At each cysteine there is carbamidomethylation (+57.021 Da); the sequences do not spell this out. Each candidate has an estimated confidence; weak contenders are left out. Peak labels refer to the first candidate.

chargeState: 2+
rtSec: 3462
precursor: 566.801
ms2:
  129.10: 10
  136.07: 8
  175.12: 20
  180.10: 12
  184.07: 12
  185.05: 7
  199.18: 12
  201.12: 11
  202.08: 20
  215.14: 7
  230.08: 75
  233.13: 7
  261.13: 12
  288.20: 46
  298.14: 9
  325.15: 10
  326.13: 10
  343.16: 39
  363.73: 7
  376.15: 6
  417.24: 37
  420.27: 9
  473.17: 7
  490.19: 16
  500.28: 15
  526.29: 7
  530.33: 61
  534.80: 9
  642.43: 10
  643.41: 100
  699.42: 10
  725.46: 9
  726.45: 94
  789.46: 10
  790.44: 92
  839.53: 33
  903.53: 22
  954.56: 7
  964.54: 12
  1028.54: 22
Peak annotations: 643.41 = y5; 726.45 = y6-CH4SO; 790.44 = y6; 230.08 = b2; 530.33 = y4; 288.20 = y2; 343.16 = b3; 417.24 = y3; 839.53 = y7-CH4SO; 903.53 = y7; 202.08 = a2; 175.12 = y1; 490.19 = b4; 261.13 = internal IM(ox); 326.13 = b3-NH3; 325.15 = b3-H2O; 534.80 = parent-CH4SO²⁺; 473.17 = b4-NH3; 233.13 = internal IM(ox)-CO; 954.56 = y8-CH4SO; 376.15 = internal DIM(ox)
First choice: NDIM(ox)LLQ(deam)LR - 99%
PTMs: oxidation on M4 and deamidation on Q7
Formula: C48H85N13O16S
Theoretical neutral mass: 1131.5958 Da
Explained intensity: 79%
Protein: Cathepsin G (Ctsg, P28293)
Organism: Mus musculus
Neutral mass: 1131.587 Da
Order taken from the database: N1-D2

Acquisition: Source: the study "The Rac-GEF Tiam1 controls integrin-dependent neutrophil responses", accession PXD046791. organism=Mus musculus. Sample details: material: neutrophils; treatment: fMLP; bait GST-Rac1-G15A; extract: GST-Rac1-G15A pull-down, high-pH reversed-phase fractions. Proteins were subjected to digestion with trypsin. Instrument: Orbitrap Fusion Lumos; fragmentation: HCD.